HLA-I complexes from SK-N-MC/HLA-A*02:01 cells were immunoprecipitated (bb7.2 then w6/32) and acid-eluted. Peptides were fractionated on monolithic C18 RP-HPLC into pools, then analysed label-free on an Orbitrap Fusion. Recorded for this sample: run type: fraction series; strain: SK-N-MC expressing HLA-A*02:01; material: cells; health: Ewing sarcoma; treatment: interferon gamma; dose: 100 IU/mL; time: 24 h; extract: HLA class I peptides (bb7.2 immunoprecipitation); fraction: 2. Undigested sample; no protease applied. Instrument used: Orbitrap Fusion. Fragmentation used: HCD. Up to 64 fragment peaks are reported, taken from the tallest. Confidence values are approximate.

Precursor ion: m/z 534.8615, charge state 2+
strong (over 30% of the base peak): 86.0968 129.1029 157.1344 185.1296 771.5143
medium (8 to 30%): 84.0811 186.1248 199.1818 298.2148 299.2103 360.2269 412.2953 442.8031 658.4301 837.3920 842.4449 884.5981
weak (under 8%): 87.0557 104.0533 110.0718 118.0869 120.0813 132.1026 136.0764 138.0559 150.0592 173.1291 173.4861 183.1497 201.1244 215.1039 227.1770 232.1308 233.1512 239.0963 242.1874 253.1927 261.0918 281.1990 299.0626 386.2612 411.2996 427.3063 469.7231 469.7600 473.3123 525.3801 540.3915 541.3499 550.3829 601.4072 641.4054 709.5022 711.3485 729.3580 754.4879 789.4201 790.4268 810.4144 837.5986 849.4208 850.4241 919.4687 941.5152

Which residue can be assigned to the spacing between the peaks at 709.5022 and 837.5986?
The observed gap, 128.0964, agrees with the residue mass of lysine (K), 128.0950.

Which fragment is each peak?
ion	m/z
y1 +V	118.0869
y2 +N	232.1308
y3 +K	360.2269
y4 +I	473.3123
y5 +K	601.4072
y6 +G	658.4301
y7 +L	771.5143
y7^2	386.2612
y8 +I	884.5981
y8^2	442.8031
b2 +AL	185.1296
b3 +I	298.2148
b4 +L	411.2996
b7 +GKI	709.5022
b8 +K	837.5986
y2-NH3	215.1039
y6-NH3	641.4054
y7-NH3	754.4879
a2	157.1344
int(GK)	186.1248
int(LI-CO)	199.1818
int(LI)	227.1770
int(KI)	242.1874
int(LGK)	299.2103
int(ILGK)	412.2953
int(GKIK)	427.3063
immonium K-NH3	84.0811
immonium L/I	86.0968
immonium N	87.0557

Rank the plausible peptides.
ALILGKIKNV (0.99)

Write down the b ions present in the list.
b2, b3, b4, b7 and b8.

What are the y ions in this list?
y1, y2, y3, y4, y5, y6, y7 and y8.

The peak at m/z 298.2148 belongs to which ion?
That's b3 at m/z 298.2148, in other words the first 3 residues (ALI), charge 1+.

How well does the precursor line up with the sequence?
Expected m/z 534.8606; deviation +1.7 ppm.